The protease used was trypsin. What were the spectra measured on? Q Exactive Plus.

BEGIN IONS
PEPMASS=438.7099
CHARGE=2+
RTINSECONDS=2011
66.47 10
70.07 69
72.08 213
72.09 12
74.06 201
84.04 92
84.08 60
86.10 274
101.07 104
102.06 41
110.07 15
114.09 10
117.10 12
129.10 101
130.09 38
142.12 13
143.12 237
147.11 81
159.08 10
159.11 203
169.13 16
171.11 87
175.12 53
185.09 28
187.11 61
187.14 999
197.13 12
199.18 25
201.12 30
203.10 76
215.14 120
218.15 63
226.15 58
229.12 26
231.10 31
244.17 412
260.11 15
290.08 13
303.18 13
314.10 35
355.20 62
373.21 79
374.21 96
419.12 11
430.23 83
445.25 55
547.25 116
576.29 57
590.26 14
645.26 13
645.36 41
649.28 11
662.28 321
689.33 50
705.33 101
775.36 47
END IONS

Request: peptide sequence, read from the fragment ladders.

The precursor at m/z 438.7099, charge 2+, has a neutral mass of 875.405 Da.

y ions read from the C-terminal end; the starting point is water plus a proton (19.018):
y1 147.11: +128.09 = K
y2 244.17: +97.06 = P
y3 373.21: +129.04 = E
y? 547.25: +174.04 = a gap, not read here
y? 662.28: +115.03 = D
y? 775.36: +113.08 = L/I
Last y ion to whole peptide (MH+): 101.05 = T

Together the steps give TLD[174.04 Da]EPK, with each open stretch written as its mass. L = Leu or Ile.

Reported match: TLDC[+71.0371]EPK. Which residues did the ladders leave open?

174.04 Da is C[+71.0371], whose residues add up to 174.046.
Total: 875.406 Da calculated, 875.405 Da from the precursor.

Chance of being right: 0.90
Peak annotations: 187.14 a2 | 244.17 y2 | 662.28 y5 | 86.10 imm. L/I | 74.06 a1 | 215.14 b2 | 547.25 y4 | 129.10 y1-H2O | 84.04 imm. E-H2O | 147.11 y1 | 373.21 y3 | 70.07 imm. P | 355.20 y3-H2O | 84.08 imm. K-NH3 | 226.15 y2-H2O | 775.36 y6 | 102.06 imm. E | 130.09 y1-NH3 | 201.12 internal LD-CO | 229.12 internal LD | 645.26 y5-NH3 | 290.08 internal DC[+71.0371] | 197.13 b2-H2O | 419.12 internal DC[+71.0371]E